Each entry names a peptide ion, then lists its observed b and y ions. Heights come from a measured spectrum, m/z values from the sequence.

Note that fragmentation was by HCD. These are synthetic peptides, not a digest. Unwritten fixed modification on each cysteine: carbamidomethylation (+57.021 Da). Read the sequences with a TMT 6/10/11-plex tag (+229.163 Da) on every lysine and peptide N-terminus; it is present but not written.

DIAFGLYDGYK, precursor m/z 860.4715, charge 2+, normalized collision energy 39
[345.197 100] "b1"
[596.361 93] "y3"
[529.318 66] "b3"
[376.276 63] "y1"
[458.281 60] "b2"
[733.408 48] "b5"
[1124.583 26] "b8"
[676.387 25] "b4"
[711.387 24] "y4"
[1044.556 21] "y7"
[1191.625 18] "y8"
[874.451 16] "y5"
[1262.662 16] "y9"
[539.339 7] "y2"

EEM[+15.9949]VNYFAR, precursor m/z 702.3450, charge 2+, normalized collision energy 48
[175.119 100] "y1"
[359.213 60] "b1"
[488.255 56] "b2"
[246.156 17] "y2"
[393.224 9] "y3"
[635.291 8] "b3"
[556.288 7] "y4"
[769.399 5] "y6"
[848.402 2] "b5"
[734.359 1] "b4"

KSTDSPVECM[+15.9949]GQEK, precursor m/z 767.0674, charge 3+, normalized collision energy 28
[445.771 100] "b4(2+)"
[651.869 50] "b8(2+)"
[587.348 33] "b7(2+)"
[690.398 33] "y4"
[731.884 33] "b9(2+)"
[376.276 17] "y1"
[489.287 17] "b5(2+)"
[505.318 17] "y2"
[805.402 17] "b10(2+)"

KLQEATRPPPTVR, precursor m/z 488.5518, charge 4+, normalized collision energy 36
[666.393 100] "y6"
[175.119 94] "y1"
[429.271 70] "b7(3+)"
[560.007 49] "b11(3+)"
[479.310 44] "b4(2+)"
[569.341 40] "y5"
[472.288 34] "y4"
[514.829 34] "b5(2+)"
[333.700 27] "y6(2+)"
[414.789 24] "b3(2+)"
[565.353 24] "b6(2+)"
[497.793 22] "y9(2+)"
[593.029 21] "b12(3+)"
[285.174 20] "y5(2+)"
[294.218 15] "b1(2+)"
[562.315 15] "y10(2+)"
[682.886 12] "y12(2+)"
[461.622 11] "b8(3+)"
[626.344 11] "y11(2+)"
[350.760 10] "b2(2+)"
[462.275 10] "y8(2+)"
[643.403 9] "b7(2+)"
[839.506 7] "b11(2+)"
[526.324 4] "b10(3+)"
[236.648 2] "y4(2+)"
[274.187 2] "y2"
[375.235 2] "y3"
[411.751 2] "y7(2+)"

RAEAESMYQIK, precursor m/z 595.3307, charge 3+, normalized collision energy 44
[376.276 100] "y1"
[489.360 53] "y2"
[393.719 40] "b5(2+)"
[437.235 40] "b6(2+)"
[873.463 19] "b6"
[293.679 18] "b3(2+)"
[617.418 17] "y3"
[786.431 16] "b5"
[502.755 14] "b7(2+)"
[586.351 9] "b3"
[1004.503 9] "b7"
[386.271 8] "b1"
[780.482 8] "y4"
[329.198 7] "b4(2+)"
[193.639 5] "b1(2+)"
[657.388 5] "b4"
[584.287 3] "b8(2+)"
[457.308 2] "b2"
[648.316 2] "b9(2+)"
[1167.567 2] "b8"
[1295.625 1] "b9"

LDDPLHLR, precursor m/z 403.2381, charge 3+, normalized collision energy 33
[573.308 100] "b3"
[425.262 77] "y3"
[458.281 25] "b2"
[538.346 25] "y4"
[213.135 24] "y3(2+)"
[288.203 21] "y2"
[175.119 20] "y1"
[318.203 20] "y5(2+)"
[670.361 9] "b4"
[343.254 6] "b1"
[635.399 5] "y5"
[269.677 4] "y4(2+)"
[783.445 4] "b5"
[375.716 1] "y6(2+)"